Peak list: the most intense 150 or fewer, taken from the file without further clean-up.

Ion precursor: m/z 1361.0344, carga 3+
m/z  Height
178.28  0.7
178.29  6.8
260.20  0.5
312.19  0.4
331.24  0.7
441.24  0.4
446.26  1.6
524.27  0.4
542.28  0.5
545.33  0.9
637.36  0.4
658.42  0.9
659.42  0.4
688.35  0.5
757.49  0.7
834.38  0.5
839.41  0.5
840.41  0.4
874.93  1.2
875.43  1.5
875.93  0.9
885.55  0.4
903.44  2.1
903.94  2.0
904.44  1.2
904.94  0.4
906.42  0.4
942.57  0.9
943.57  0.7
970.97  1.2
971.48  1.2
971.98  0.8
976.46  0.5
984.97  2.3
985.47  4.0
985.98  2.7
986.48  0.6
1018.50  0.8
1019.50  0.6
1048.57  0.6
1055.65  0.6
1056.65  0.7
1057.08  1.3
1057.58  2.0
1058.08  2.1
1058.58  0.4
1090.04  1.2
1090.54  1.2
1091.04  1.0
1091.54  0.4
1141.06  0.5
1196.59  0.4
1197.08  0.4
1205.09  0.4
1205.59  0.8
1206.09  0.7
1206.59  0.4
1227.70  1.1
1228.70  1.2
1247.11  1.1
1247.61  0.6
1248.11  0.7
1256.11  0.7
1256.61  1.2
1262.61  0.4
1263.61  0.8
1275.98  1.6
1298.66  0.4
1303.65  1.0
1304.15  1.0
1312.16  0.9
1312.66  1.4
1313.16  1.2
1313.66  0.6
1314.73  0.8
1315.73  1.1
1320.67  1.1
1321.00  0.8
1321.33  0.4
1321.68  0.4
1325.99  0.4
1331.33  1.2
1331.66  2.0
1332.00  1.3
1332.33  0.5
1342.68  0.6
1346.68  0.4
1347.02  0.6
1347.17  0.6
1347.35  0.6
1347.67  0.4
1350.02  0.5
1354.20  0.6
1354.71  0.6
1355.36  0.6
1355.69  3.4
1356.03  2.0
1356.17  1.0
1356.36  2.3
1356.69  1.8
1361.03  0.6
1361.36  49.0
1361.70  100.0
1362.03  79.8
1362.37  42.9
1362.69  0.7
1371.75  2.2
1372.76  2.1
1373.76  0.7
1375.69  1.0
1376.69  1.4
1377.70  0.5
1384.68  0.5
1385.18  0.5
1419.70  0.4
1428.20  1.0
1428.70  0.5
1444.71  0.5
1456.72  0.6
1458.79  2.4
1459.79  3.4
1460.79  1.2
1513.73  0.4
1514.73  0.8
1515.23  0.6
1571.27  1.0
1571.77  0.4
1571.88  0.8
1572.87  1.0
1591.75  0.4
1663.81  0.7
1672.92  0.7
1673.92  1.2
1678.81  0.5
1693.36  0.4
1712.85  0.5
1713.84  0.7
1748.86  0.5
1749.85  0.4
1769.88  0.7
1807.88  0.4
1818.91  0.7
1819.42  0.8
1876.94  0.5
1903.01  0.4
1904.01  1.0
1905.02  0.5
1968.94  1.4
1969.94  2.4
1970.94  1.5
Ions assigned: y_2+ at 260.20, int PIT at 312.19, y_3+ at 331.24, int PITE at 441.24, y_4+ at 446.26, int PITET at 542.28, y_5+ at 545.33, y_6+ at 658.42, y_6+ 13C at 659.42, b_12++ at 688.35, y_7+ at 757.49, b_7+ at 834.38, b_15++ at 839.41, b_16++ at 874.93, b_16++ 13C at 875.43, b_16++ 13C2 at 875.93, y_8+ at 885.55, b_17++ at 903.44, b_17++ 13C at 903.94, b_17++ 13C2 at 904.44, b_17++ 13C3 at 904.94, y_9+ at 942.57, y_9+ 13C at 943.57, b_18-NH3++ at 976.46, b_18++ at 984.97, b_18++ 13C at 985.47, b_18++ 13C2 at 985.98, b_18++ 13C3 at 986.48, b_9+ at 1018.50, b_9+ 13C at 1019.50, y_21-NH3++ at 1048.57, y_10+ at 1055.65, y_10+ 13C at 1056.65, y_21++ at 1057.08, y_21++ 13C at 1057.58, y_21++ 13C2 at 1058.08, y_21++ 13C3 at 1058.58, b_20++ at 1090.04, b_20++ 13C at 1090.54, b_20++ 13C2 at 1091.04, b_20++ 13C3 at 1091.54, b_22++ at 1205.09, b_22++ 13C at 1205.59, b_22++ 13C2 at 1206.09, b_22++ 13C3 at 1206.59, y_12+ at 1227.70, y_12+ 13C at 1228.70, b_23-NH3++ at 1247.11, b_23-NH3++ 13C at 1247.61, b_23-NH3++ 13C2 at 1248.11, b_11+ at 1262.61, b_24-NH3++ at 1303.65, b_24-NH3++ 13C at 1304.15, b_24++ at 1312.16, b_24++ 13C at 1312.66, b_24++ 13C2 at 1313.16, b_24++ 13C3 at 1313.66, y_13+ at 1314.73, y_13+ 13C at 1315.73, precursor-NH3+++ at 1355.36, precursor+++ at 1361.03, y_14+ at 1371.75, y_14+ 13C at 1372.76, y_14+ 13C2 at 1373.76, b_12+ at 1375.69, b_12+ 13C at 1376.69, b_12+ 13C2 at 1377.70, b_13-H2O+ at 1444.71, y_15+ at 1458.79, y_15+ 13C at 1459.79, y_15+ 13C2 at 1460.79, b_29++ at 1513.73, y_16+ at 1571.88, y_16+ 13C at 1572.87, y_17+ at 1672.92, y_17+ 13C at 1673.92, b_16+ at 1748.86, b_16+ 13C at 1749.85, y_19+ at 1903.01, b_18+ at 1968.94, b_18+ 13C at 1969.94, b_18+ 13C2 at 1970.94
Top hit: ISEETHHALTE[Methyl]LSTNAGYPITETLSGSGDLGQVLVDAIK
Probability: 85%
Modifications: methylation on E11; Formula: C177H286N46O64; Mass error: +6.7 ppm; Share of listed intensity explained: 21%; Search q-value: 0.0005; Taxon: Escherichia coli; Residues the ladder does not order: I1-H7, A8-L9, T10-E11, S13-N15, P19-I20, T21-E22, G28-D29, I38-K39

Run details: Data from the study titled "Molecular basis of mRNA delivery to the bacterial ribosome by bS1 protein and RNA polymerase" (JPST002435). The biological source of the sample is Escherichia coli. The sample: fraction: peptide SEC fraction 5. The proteins underwent trypsin digestion. For these measurements the instrument was Orbitrap Fusion Lumos and fragmentation was done by HCD.